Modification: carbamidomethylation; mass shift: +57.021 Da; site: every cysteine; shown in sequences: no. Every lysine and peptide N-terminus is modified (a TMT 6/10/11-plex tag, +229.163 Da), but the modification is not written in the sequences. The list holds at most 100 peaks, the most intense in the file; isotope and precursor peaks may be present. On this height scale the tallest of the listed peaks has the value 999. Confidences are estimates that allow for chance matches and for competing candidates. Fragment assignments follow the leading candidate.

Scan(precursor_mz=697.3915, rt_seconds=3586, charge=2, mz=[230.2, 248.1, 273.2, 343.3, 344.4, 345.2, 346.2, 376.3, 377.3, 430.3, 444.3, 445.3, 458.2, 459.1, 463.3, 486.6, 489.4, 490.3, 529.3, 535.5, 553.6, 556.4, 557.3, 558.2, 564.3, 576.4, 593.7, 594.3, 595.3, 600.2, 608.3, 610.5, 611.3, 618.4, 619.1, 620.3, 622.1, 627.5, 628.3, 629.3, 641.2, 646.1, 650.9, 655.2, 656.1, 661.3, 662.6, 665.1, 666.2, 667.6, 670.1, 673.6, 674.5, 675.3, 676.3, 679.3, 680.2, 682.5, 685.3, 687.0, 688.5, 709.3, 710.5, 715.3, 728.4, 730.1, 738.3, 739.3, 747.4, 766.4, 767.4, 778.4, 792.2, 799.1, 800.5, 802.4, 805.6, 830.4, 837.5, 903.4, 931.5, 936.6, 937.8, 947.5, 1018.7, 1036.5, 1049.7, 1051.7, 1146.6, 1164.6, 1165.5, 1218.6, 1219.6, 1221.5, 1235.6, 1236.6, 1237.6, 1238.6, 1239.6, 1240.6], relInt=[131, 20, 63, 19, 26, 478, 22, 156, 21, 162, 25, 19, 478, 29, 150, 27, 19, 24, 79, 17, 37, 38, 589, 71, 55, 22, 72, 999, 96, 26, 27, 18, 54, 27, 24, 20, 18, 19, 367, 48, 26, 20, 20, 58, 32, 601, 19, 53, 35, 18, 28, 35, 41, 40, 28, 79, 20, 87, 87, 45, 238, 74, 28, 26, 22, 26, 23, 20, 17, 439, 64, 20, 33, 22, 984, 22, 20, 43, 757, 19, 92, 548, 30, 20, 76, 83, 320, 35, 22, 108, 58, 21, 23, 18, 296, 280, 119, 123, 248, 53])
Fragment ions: 376.3 -> y1 +K | 463.3 -> y2 +S | 594.3 -> y3 +M | 709.3 -> y4 +D | 766.4 -> y5 +G | 837.5 -> y6 +A | 936.6 -> y7 +V | 1049.7 -> y8 +I | 345.2 -> b1 +D | 458.2 -> b2 +I | 557.3 -> b3 +V | 628.3 -> b4 +A | 685.3 -> b5 +G | 800.5 -> b6 +D | 931.5 -> b7 +M | 576.4 -> y3-H2O | 430.3 -> a2 | 529.3 -> a3 | 688.5 -> p-H2O²⁺ | 377.3 -> y1 iso1 | 459.1 -> b2 iso1 | 558.2 -> b3 iso1 | 595.3 -> y3 iso1 | 629.3 -> b4 iso1 | 710.5 -> y4 iso1 | 767.4 -> y5 iso1
Candidate: DIVAGDMSK - near certain
Chemical formula: C54[13C]8H106N12[15N]2O19S
Mass error: -0.3 ppm
Matched intensity: 65%
Cleavages seen: 8 of 8
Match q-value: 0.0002
Protein: Lymphocyte-specific protein 1 (LSP1, P33241)
Order not fixed by the main ion series: none

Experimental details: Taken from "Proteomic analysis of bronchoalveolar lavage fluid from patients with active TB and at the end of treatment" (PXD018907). The sample was sourced from Homo sapiens. Experimental condition: material: bronchoalveolar lavage fluid supernatant; mixed groups: active TB pretreatment and end of treatment in one TMT set; extract: albumin and IgG depleted, C18 StageTip fractionated peptides; fraction: fraction 3. Proteins were proteolysed with trypsin. Instrument: Orbitrap Fusion Lumos; fragmentation: CID. The fragment scans are low resolution (about ±0.5 m/z).